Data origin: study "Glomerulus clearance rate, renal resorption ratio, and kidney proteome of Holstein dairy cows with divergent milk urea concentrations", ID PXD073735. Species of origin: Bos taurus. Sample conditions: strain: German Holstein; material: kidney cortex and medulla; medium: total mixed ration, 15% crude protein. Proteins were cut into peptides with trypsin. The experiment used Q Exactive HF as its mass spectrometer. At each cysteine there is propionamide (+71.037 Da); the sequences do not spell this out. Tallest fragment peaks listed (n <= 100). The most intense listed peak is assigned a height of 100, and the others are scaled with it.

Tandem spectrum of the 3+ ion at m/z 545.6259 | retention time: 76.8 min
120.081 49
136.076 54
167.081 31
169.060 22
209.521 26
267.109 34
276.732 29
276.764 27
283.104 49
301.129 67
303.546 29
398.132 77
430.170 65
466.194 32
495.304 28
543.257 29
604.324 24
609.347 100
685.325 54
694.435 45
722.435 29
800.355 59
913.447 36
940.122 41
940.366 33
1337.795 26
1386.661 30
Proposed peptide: RIPQNIIDEFFSR [probable]
Monoisotopic mass: 1633.8576 Da; Share of listed intensity explained: 36%; Bonds covered: 5 of 12; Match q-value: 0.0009; Protein match: V-type proton ATPase subunit B, kidney isoform (ATP6V1B1, P31407); Location: 488-500; Observed mass: 1633.856 Da; Residues whose order the peaks leave open: R1-Q4, E9-R13
Fragment assignments: y5 = 685.325 | y6 = 800.355 | y7 = 913.447 | b4 = 495.304 | b5 = 609.347 | b6 = 722.435 | a6 = 694.435 | F immonium = 120.081